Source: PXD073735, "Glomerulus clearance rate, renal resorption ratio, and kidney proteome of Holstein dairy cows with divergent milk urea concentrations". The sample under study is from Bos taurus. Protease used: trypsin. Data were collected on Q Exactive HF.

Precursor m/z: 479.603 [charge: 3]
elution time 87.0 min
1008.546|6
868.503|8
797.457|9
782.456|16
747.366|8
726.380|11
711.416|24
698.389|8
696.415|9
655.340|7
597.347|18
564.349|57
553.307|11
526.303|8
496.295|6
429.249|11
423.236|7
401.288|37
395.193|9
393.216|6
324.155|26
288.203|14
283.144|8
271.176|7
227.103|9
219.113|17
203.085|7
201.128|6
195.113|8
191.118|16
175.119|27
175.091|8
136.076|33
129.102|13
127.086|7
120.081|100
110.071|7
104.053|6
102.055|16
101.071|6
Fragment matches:
  120.081 immonium F
  564.349 y4
  401.288 y3
  136.076 immonium Y
  175.119 y1
  324.155 internal-PPE
  711.416 y5
  219.113 b2
  191.118 a2
  782.456 y6
  102.055 immonium E
  288.203 y2
  429.249 b4
  726.380 b7
  553.307 y9²⁺
  395.193 internal-PPEA
  227.103 internal-PE
  195.113 internal-PP
  526.303 b5
  698.389 a7
  655.340 b6
  271.176 y2-NH3
  1008.546 y8
Interpretation: FALPPEAFYIIR
Confidence: 0.99
PTMs: none
Monoisotopic mass: 1435.7864 Da
From protein: Inositol oxygenase (MIOX, A7MBE4)
Protein positions: 207-218
Protein's organism: Bos taurus
Neutral mass: 1435.787 Da
Order not fixed by the main ion series: F1-A2